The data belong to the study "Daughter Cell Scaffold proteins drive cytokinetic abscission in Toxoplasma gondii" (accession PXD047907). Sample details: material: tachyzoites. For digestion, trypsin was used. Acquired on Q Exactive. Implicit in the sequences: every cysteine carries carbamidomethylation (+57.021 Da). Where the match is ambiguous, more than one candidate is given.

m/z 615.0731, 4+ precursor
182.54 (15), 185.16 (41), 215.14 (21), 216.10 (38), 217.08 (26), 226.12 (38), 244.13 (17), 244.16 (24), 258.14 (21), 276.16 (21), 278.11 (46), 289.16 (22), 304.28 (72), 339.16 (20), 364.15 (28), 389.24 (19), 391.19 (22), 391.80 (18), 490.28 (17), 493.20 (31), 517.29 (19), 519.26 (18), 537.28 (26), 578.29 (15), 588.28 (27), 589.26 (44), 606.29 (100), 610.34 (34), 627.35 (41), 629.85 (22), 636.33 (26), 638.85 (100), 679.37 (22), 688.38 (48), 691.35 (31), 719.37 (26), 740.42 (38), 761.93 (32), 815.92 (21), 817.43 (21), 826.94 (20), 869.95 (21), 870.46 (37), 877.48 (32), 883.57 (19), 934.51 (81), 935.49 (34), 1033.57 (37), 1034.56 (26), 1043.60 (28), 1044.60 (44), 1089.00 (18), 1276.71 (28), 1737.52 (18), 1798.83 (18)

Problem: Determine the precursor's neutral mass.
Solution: Evaluating 4 × (m/z − 1.00728) gives 2456.263 Da.

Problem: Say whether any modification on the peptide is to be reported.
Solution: No.

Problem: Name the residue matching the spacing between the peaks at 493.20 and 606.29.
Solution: The residue matching the gap of 113.09 is leucine or isoleucine (L/I), residue mass 113.08.

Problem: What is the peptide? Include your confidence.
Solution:
1. SQYNLISEFVGSVVGHIHTLEK: 0.99

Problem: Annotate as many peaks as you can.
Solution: internal-TL 215.14, b2 216.10, internal-SE 217.08, internal-VGS-H2O 226.12, internal-VGS 244.13, y2-H2O 258.14, y2 276.16, internal-YN 278.11, internal-SEF 364.15, y3 389.24, internal-YNL 391.19, y4 490.28, b4 493.20, y9++ 517.29, internal-QYNL 519.26, b5-H2O 588.28, b5-NH3 589.26, b5 606.29, y11++ 610.34, y5 627.35, y12-H2O++ 629.85, y12++ 638.85, y13-H2O++ 679.37, y13++ 688.38, b6 719.37, y6 740.42, y14++ 761.93, y15-H2O++ 817.43, y16++ 869.95, y16++ isotope 870.46, y7 877.48, y8 934.51, y9 1033.57, y12 1276.71